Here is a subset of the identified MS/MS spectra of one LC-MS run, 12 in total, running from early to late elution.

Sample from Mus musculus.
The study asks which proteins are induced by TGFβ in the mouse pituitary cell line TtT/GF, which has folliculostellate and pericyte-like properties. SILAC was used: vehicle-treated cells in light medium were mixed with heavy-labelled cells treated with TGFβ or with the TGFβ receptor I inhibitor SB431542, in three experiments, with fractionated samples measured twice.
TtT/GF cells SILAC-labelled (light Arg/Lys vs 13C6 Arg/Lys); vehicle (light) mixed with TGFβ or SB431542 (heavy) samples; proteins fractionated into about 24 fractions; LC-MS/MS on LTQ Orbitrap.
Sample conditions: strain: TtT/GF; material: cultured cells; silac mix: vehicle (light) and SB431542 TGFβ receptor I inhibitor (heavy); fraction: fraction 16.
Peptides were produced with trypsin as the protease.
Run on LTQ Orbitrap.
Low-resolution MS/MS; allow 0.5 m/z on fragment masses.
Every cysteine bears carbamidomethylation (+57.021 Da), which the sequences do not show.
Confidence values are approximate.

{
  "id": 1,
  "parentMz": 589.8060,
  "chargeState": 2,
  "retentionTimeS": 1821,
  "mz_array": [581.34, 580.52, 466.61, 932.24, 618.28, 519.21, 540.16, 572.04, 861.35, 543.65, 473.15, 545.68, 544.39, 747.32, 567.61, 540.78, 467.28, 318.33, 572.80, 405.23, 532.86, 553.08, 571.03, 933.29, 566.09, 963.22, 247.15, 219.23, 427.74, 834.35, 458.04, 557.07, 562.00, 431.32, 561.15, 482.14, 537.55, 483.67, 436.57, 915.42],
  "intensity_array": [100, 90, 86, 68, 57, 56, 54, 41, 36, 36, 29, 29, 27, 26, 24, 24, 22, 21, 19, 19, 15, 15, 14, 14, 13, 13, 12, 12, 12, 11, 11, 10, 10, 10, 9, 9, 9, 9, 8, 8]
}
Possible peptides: {"VFANEVNSHR(+6)": "near certain"}
Matched intensity: 51% | Bonds covered: 7 of 9 | Protein: Dystonin (Dst, Q91ZU6) | Organism: Mus musculus
Fragment ions: a2 = 219.23; b2 = 247.15; y3 = 405.23; y7^2 = 431.32; y8^2 = 466.61; y4 = 519.21; y9^2 = 540.16; b5 = 561.15; p-18^2 = 580.52; y5 = 618.28; y6 = 747.32; y7 = 861.35; y8-17 = 915.42; y8 = 932.24; y8 M+1 = 933.29

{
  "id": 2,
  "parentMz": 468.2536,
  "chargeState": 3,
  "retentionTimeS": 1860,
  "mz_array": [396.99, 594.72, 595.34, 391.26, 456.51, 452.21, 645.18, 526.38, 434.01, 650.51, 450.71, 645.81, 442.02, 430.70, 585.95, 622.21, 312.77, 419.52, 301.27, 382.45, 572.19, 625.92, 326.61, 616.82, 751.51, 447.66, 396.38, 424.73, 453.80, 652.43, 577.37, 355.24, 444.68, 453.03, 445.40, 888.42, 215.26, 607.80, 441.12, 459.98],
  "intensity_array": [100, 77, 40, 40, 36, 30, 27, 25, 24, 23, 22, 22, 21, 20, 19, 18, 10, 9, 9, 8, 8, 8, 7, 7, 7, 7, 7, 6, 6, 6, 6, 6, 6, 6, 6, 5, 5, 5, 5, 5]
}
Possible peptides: {"LTHYHEGLPTTK(+6)": "near certain"}
Matched intensity: 61% | Bonds covered: 10 of 11
Fragment ions: b2 = 215.26; b5^2 = 326.61; y3 = 355.24; b6^2 = 391.26; y10^3 = 396.99; b7^2 = 419.52; y11^3 = 430.70; y8^2 = 444.68; y4 = 452.21; y4 M+1 = 453.03; y9^2 = 526.38; y10-18^2 = 585.95; y10^2 = 594.72; b11-18^2 = 616.82; y6 = 622.21; b11^2 = 625.92; y11^2 = 645.18; b5 = 652.43; y7 = 751.51; y8 = 888.42

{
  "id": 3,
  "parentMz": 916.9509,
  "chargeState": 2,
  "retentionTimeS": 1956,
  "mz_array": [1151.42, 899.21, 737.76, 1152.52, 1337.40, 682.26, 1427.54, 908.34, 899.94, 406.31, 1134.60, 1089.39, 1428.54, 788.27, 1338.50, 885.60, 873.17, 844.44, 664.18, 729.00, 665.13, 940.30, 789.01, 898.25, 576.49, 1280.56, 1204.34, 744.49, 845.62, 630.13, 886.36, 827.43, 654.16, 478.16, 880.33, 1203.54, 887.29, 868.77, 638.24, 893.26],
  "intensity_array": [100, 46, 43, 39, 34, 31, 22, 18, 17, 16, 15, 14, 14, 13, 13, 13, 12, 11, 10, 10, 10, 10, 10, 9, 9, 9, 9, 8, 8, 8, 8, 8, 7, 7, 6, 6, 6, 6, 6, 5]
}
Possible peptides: {"WATHGEPNPVNSHPQR(+6)": "near certain"}
Matched intensity: 69% | Bonds covered: 9 of 15 | Protein: Glutamine--fructose-6-phosphate aminotransferase [isomerizing] 1 (Gfpt1, P47856) | Organism: Mus musculus
Fragment ions: y3 = 406.31; b4-18 = 478.16; y10^2 = 576.49; y5 = 630.13; a6 = 654.16; b6-18 = 664.18; b6 = 682.26; y13-18^2 = 729.00; y13^2 = 737.76; y6 = 744.49; y14^2 = 788.27; b8 = 893.26; y8 = 940.30; b10 = 1089.39; y10-17 = 1134.60; y10 = 1151.42; y10 M+1 = 1152.52; b11 = 1203.54; y11 = 1280.56; y12 = 1337.40; y12 M+1 = 1338.50; b13 = 1427.54; b13 M+1 = 1428.54

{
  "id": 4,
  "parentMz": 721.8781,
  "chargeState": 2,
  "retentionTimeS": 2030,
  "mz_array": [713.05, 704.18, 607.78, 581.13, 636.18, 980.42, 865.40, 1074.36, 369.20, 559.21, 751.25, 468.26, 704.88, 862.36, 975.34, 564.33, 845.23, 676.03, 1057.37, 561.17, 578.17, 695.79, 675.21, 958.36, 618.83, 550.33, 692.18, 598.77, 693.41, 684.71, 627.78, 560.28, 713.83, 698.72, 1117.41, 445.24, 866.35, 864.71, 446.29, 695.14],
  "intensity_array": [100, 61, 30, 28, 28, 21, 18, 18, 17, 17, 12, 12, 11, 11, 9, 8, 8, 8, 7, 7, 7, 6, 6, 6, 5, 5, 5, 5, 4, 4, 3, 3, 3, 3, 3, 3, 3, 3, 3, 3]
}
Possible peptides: {"GNGPHDNGIIVSTR(+6)": "near certain"}
Matched intensity: 75% | Bonds covered: 9 of 13 | Protein: Plexin-B2 (Plxnb2, B2RXS4) | Organism: Mus musculus
Fragment ions: y3 = 369.20; b5-18 = 445.24; y4 = 468.26; y10^2 = 559.21; b6-17 = 561.17; y5-17 = 564.33; b6 = 578.17; y5 = 581.13; y11^2 = 607.78; y12^2 = 636.18; b7-17 = 675.21; b7 = 692.18; p-18^2 = 713.05; y7 = 751.25; b9-17 = 845.23; b9 = 862.36; y8 = 865.40; y8 M+1 = 866.35; b10-17 = 958.36; b10 = 975.34; y9 = 980.42; b11-17 = 1057.37; b11 = 1074.36; y10 = 1117.41

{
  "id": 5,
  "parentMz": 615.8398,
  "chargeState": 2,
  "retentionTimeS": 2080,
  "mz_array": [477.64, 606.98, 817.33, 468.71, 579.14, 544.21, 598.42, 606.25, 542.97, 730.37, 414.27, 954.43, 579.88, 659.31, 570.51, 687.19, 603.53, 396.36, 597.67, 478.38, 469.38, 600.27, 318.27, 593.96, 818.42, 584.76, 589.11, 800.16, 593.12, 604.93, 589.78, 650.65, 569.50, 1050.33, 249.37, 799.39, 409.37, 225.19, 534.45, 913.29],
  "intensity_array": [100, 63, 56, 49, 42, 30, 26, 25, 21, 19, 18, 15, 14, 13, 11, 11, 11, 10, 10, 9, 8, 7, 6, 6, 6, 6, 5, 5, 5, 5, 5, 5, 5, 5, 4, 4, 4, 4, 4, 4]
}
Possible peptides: {"YIHSADIIHR(+6)": "near certain"}
Matched intensity: 64% | Bonds covered: 8 of 9 | Protein: Mitogen-activated protein kinase 14 (Mapk14, P47811) | Organism: Mus musculus
Fragment ions: y2 = 318.27; b3-18 = 396.36; y7^2 = 409.37; b3 = 414.27; y8-18^2 = 468.71; y8^2 = 477.64; y9^2 = 534.45; y4 = 544.21; p-18^2 = 606.98; y5 = 659.31; b6 = 687.19; y6 = 730.37; y7-18 = 799.39; y7 = 817.33; y7 M+1 = 818.42; b8 = 913.29; y8 = 954.43; b9 = 1050.33

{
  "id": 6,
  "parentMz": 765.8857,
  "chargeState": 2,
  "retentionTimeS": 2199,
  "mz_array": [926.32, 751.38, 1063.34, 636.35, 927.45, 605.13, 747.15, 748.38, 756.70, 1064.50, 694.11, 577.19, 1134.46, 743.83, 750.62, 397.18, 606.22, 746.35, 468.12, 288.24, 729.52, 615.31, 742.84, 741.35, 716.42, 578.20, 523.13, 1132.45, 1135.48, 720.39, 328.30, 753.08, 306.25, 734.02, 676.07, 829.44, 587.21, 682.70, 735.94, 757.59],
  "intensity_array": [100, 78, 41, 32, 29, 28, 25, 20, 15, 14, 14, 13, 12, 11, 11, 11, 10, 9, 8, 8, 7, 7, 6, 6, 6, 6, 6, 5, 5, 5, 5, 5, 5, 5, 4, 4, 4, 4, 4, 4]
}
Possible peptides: {"VCHAHPTLSEAFR(+6)": "near certain"}
Matched intensity: 59% | Bonds covered: 9 of 12 | Protein: Dihydrolipoyl dehydrogenase, mitochondrial (Dld, O08749) | Organism: Mus musculus
Fragment ions: y2 = 328.30; b3 = 397.18; b4 = 468.12; a5 = 577.19; b5-18 = 587.21; b5 = 605.13; b5 M+1 = 606.22; y5 = 615.31; y11^2 = 636.35; y12^2 = 716.42; p-18^2 = 756.70; y7 = 829.44; y8 = 926.32; y8 M+1 = 927.45; y9 = 1063.34; y9 M+1 = 1064.50; b10 = 1132.45; y10 = 1134.46; y10 M+1 = 1135.48

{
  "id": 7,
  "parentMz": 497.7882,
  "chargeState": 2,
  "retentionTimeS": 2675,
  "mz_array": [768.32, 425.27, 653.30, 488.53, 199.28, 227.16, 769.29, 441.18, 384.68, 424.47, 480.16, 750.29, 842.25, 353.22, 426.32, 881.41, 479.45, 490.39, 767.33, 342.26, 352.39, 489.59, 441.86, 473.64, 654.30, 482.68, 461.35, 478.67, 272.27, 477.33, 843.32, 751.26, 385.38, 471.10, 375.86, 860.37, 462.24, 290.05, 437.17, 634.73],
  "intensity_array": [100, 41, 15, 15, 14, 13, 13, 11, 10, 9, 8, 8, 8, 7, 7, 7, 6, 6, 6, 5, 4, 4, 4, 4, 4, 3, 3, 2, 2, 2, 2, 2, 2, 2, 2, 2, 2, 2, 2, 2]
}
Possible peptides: {"LLDYSLHK(+6)": "near certain"}
Matched intensity: 61% | Bonds covered: 6 of 7 | Protein: Protein canopy homolog 3 (Cnpy3, Q9DAU1) | Organism: Mus musculus
Fragment ions: b2 = 227.16; y2 = 290.05; b3 = 342.26; y6^2 = 384.68; y7^2 = 441.18; p-18^2 = 488.53; y4 = 490.39; y5 = 653.30; y5 M+1 = 654.30; y6-18 = 750.29; y6 = 768.32; y6 M+1 = 769.29; b7 = 842.25; b7 M+1 = 843.32; y7 = 881.41

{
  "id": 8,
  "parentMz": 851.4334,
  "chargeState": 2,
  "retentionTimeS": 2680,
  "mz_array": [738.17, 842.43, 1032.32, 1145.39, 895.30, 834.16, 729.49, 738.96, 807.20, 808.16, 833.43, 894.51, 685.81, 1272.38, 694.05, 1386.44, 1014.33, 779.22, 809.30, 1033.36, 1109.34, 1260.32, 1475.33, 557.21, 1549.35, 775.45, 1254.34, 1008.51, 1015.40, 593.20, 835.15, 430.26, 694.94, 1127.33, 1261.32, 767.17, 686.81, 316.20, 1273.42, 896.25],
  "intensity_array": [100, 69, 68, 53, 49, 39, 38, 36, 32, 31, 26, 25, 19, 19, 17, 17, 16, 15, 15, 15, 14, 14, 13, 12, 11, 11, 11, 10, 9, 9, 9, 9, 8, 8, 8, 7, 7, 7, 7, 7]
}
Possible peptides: {"LISQDIHSNTYNYK(+6)": "near certain"}
Matched intensity: 74% | Bonds covered: 10 of 13 | Protein: 60S ribosomal export protein NMD3 (Nmd3, Q99L48) | Organism: Mus musculus
Fragment ions: y2 = 316.20; y3 = 430.26; b5 = 557.21; y4 = 593.20; y11-18^2 = 685.81; y5 = 694.05; y5 M+1 = 694.94; y12^2 = 738.17; b13^2 = 775.45; a7 = 779.22; b7 = 807.20; p-18^2 = 842.43; y7 = 895.30; y7 M+1 = 896.25; b9 = 1008.51; y8-18 = 1014.33; y8-18 M+1 = 1015.40; y8 = 1032.32; y8 M+1 = 1033.36; b10 = 1109.34; y9-18 = 1127.33; y9 = 1145.39; b11-18 = 1254.34; y10 = 1260.32; y10 M+1 = 1261.32; b11 = 1272.38; b11 M+1 = 1273.42; b12 = 1386.44; y12 = 1475.33; b13 = 1549.35

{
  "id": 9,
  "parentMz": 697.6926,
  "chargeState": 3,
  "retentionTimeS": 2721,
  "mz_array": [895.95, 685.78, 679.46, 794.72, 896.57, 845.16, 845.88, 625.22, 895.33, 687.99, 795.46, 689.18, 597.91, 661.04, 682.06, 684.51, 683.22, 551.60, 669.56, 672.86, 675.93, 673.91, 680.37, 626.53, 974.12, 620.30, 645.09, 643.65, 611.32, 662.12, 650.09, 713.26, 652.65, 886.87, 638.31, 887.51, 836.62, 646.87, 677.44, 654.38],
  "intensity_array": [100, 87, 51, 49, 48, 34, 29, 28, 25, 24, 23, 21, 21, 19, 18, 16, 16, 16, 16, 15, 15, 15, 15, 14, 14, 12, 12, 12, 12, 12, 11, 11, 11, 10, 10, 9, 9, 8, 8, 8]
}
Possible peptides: {"GSGVTTYSVHPGTVHSELTR(+6)": "very likely"}
Matched intensity: 25% | Bonds covered: 6 of 19
Fragment ions: y5 = 611.32; y11^2 = 620.30; y14^2 = 794.72; y15^2 = 845.16; y16^2 = 895.95; y18^2 = 974.12

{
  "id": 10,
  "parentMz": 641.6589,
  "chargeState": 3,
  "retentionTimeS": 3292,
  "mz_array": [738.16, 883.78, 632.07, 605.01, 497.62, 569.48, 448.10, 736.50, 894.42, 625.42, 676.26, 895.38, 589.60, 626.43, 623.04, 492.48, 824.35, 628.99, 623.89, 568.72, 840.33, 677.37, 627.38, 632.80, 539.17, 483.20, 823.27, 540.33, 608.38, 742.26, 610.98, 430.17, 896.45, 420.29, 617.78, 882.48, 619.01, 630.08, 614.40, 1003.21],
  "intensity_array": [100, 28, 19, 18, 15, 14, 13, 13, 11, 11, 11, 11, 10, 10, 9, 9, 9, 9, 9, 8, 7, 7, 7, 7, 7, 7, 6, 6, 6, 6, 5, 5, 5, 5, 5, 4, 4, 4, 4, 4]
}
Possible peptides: {"GVSGFPGADGIPGHPGQGGPR(+6)": "very likely"}
Matched intensity: 40% | Bonds covered: 6 of 20 | Protein: Collagen alpha-2(IV) chain (Col4a2, P08122) | Organism: Mus musculus
Fragment ions: b5-18 = 430.17; b5 = 448.10; y10^2 = 483.20; y20^3 = 623.04; b14^2 = 625.42; y16^2 = 738.16; y18^2 = 840.33; y19^2 = 883.78

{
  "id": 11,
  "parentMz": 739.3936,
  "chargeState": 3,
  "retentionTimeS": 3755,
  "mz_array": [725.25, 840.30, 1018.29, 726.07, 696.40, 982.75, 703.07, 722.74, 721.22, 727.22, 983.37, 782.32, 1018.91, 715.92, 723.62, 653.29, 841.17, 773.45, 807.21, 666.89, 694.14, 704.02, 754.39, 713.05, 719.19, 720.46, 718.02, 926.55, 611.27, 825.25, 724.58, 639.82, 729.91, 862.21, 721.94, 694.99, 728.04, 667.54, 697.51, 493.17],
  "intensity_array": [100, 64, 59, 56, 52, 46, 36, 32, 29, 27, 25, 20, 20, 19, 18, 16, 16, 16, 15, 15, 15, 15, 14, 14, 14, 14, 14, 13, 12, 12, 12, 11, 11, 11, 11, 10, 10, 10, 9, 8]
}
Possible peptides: {"AGESVLVHGASGGVGLATCQIAR(+6)": "very likely"}
Matched intensity: 30% | Bonds covered: 9 of 22 | Protein: Quinone oxidoreductase (Cryz, P47199) | Organism: Mus musculus
Fragment ions: y4 = 493.17; b14^2 = 611.27; y5 = 653.29; b16^2 = 696.40; y22^3 = 715.92; y6 = 754.39; b18^2 = 782.32; y7 = 825.25; b20^2 = 926.55; b21^2 = 982.75; b22^2 = 1018.29

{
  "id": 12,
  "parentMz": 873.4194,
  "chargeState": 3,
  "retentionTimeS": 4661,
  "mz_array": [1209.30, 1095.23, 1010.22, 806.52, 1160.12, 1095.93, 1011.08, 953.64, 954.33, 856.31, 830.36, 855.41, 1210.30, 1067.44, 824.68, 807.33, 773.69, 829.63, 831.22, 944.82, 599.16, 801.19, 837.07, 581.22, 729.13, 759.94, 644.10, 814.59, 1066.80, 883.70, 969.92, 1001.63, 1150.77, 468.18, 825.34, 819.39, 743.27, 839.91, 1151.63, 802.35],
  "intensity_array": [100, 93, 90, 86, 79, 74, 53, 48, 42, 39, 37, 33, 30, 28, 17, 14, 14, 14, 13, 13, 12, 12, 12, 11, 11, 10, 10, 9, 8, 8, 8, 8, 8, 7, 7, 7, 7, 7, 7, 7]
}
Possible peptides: {"SIVEGIIEEEEEDEEGSESVNK(+6)R(+6)": "very likely"}
Matched intensity: 47% | Bonds covered: 6 of 22 | Protein: Protein phosphatase methylesterase 1 (Ppme1, Q8BVQ5) | Organism: Mus musculus
Fragment ions: b5-18 = 468.18; b6-18 = 581.22; b6 = 599.16; y7-17 = 814.59; y14^2 = 824.68; y16-18^2 = 944.82; y16^2 = 953.64; y17-18^2 = 1001.63; y17^2 = 1010.22; y18^2 = 1067.44; b20^2 or y19^2 = 1095.23; y20^2 = 1160.12; y21^2 = 1209.30